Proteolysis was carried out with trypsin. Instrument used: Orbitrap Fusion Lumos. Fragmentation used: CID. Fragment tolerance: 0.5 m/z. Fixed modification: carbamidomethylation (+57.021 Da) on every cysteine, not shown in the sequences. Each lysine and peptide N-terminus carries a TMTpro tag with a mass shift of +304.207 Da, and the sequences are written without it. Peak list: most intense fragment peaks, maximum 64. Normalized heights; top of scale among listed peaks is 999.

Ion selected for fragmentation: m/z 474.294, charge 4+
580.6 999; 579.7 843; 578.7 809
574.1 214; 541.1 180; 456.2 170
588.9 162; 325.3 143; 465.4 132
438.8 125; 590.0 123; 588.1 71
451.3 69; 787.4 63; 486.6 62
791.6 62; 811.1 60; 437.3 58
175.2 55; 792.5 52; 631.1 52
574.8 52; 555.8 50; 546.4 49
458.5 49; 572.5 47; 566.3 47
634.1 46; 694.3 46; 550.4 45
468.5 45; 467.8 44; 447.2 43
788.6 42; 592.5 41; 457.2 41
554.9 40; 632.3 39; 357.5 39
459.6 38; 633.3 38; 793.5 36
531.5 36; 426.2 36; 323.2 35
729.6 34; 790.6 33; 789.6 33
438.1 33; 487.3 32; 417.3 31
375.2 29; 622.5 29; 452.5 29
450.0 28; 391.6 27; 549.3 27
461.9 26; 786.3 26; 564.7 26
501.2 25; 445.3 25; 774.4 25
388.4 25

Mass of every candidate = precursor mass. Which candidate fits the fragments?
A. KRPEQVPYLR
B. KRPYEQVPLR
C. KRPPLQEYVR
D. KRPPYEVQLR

The peptide is KRPPLQEYVR (C). Matching the b and y ions to the spectrum gives 9 for A, 6 for B, 13 for C and 7 for D.

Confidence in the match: 99%
Peak labels:
579.7: y9^2
574.1: b9^3
541.1: b8^3
437.3: y3
175.2: y1
566.3: y4
694.3: y5